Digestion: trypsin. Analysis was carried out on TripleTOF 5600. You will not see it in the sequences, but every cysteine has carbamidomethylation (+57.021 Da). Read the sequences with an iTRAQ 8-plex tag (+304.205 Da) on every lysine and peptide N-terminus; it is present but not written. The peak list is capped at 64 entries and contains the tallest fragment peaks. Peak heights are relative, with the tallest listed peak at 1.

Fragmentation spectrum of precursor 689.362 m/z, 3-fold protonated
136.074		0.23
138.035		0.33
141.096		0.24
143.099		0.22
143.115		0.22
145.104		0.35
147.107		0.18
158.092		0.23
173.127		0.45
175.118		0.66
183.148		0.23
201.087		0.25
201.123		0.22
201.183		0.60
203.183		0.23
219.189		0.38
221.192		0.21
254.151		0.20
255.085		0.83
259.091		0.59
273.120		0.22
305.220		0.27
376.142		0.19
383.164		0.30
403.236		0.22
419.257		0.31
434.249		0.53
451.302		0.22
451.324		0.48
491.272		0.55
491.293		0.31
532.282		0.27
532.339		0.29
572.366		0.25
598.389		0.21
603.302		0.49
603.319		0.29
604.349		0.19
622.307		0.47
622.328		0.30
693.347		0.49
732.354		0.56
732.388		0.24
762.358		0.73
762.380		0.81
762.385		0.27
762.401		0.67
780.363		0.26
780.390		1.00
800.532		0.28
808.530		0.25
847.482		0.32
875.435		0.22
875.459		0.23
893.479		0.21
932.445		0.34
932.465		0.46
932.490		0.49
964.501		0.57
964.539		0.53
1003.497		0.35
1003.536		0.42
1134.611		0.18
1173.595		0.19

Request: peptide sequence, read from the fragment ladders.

The uncharged mass of the precursor at m/z 689.362 (3+) is 2065.064 Da.

Reading from the C-terminal end, the y series starts at water plus a proton (19.018):
y1 175.118: +156.100 = R
y3 403.236: +228.118 = possibly D + L/I, or E + V
y4 532.282: +129.046 = E
y5 603.302: +71.020 = A
y6 732.354: +129.052 = E
y8 932.465: +200.111 = possibly L/I + S, or T + V
y9 1003.497: +71.032 = A
y11 1173.595: +170.098 = possibly A + V, or G + L/I
End of the y ladder to MH+: 892.48 = a stretch that the mass alone does not identify

b series (read from the N-terminus; start 1.007, a proton):
b1 434.249: +433.242 = E with the terminal +304.21
b2 491.272: +57.023 = G
b3 622.307: +131.035 = M
b4 693.347: +71.040 = A
b5 780.390: +87.043 = S
b6 893.479: +113.089 = L/I
b7 964.501: +71.022 = A
b9 1134.611: +170.110 = possibly A + V, or G + L/I

Across the two ladders, b 964.501 to the complement of y 1003.497: 99.08 = V

That gives EGMASLAVA{200.111}EAE{228.118}R; these steps do not settle the rest. L = Leu or Ile.

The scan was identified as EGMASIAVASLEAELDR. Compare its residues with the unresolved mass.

200.111 Da is SL, whose residues add up to 200.116.
228.118 Da is LD, whose residues add up to 228.111.
Total: 2065.067 Da calculated, 2065.064 Da from the precursor.

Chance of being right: 99%
Peak labels: [(158.092, "y1-NH3+"), (175.118, "y1+"), (273.120, "y2-NH3+"), (403.236, "y3+"), (434.249, "b1+"), (491.272, "b2+"), (532.282, "y4+"), (603.302, "y5+"), (622.307, "b3+"), (693.347, "b4+"), (732.354, "y6+"), (762.380, "b5-H2O+"), (780.390, "b5+"), (875.459, "b6-H2O+"), (893.479, "b6+"), (932.465, "y8+"), (964.501, "b7+"), (1003.497, "y9+"), (1134.611, "b9+"), (1173.595, "y11+")]